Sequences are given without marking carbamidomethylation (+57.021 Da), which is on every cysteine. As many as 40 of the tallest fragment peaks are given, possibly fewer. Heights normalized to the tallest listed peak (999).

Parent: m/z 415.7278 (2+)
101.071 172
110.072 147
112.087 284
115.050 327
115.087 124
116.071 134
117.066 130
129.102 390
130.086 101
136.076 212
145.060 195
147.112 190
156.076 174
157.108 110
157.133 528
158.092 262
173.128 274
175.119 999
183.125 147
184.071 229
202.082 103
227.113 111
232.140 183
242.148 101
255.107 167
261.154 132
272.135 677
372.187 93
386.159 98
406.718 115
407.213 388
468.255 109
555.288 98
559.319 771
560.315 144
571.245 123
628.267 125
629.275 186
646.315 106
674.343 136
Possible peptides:
  RDPVSTR (prob. 99%)
Molecular formula: C33H59N13O12 | Calculated mass: 829.4406 Da | Matched intensity: 45% | Bonds covered: 5 of 6 | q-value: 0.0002 | Protein's organism: Homo sapiens | Neutral mass: 829.441 Da
What each peak is:
* 112.087 = imm R-NH3
* 157.108 = y1-H2O
* 158.092 = y1-NH3
* 175.119 = y1
* 255.107 = b2-NH3
* 272.135 = b2
* 406.718 = prec-H2O++
* 407.213 = prec-NH3++
* 468.255 = b4
* 555.288 = b5
* 559.319 = y5
* 674.343 = y6

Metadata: Species: Homo sapiens. Anti-Flag affinity purification from Flag-TMEM216 293FT cell extracts, SDS-PAGE with Coomassie staining, band excision, trypsin digestion, nanoLC-MS/MS on Q Exactive, MASCOT search. The sample: strain: 293FT; material: cells; genotype: Flag-TMEM216 expression; treatment: Flag pull-down, bait TMEM216; extract: anti-Flag affinity eluate, SDS-PAGE gel band. Protease for the digest: trypsin. Fragmentation was carried out by HCD, with Q Exactive as the instrument.